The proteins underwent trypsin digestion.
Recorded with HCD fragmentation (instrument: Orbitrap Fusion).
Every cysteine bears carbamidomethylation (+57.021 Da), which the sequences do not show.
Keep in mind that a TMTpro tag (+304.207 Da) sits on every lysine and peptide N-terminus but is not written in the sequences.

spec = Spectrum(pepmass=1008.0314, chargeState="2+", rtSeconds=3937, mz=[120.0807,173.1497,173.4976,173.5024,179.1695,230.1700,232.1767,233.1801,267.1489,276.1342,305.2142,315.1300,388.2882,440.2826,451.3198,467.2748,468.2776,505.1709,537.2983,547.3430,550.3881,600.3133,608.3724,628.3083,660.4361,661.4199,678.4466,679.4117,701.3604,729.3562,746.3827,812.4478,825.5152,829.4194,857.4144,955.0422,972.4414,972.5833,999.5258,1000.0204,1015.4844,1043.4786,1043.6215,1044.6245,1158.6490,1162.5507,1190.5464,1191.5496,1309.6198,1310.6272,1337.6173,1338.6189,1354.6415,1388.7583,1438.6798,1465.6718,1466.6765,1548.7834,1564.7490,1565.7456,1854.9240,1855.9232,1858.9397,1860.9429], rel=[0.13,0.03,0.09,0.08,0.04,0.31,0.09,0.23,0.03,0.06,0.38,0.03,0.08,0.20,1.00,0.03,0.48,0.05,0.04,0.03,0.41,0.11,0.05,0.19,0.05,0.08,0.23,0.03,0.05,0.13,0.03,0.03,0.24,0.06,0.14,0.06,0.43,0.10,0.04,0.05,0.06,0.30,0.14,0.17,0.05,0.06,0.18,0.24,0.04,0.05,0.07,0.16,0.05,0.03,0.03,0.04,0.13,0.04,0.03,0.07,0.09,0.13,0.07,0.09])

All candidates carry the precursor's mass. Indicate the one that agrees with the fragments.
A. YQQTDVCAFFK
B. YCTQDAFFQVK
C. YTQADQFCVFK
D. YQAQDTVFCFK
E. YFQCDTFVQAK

The answer is B, YCTQDAFFQVK.

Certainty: 0.99
Fragment assignments:
120.0807  immonium F
276.1342  internal-FQ
305.2142  intact tag
315.1300  internal-QDA
440.2826  a1
451.3198  y1
468.2776  b1
505.1709  internal-CTQD
550.3881  y2
600.3133  a2
628.3083  b2
660.4361  y3-H2O
661.4199  y3-NH3
678.4466  y3
701.3604  a3
729.3562  b3
825.5152  y4
829.4194  a4
857.4144  b4
972.4414  b5
972.5833  y5
999.5258  precursor-NH3^2
1000.0204  precursor-NH3^2 13C
1015.4844  a6
1043.4786  b6
1043.6215  y6
1044.6245  y6 13C
1158.6490  y7
1162.5507  a7
1190.5464  b7
1191.5496  b7 13C
1309.6198  a8
1310.6272  a8 13C
1337.6173  b8
1465.6718  b9
1564.7490  b10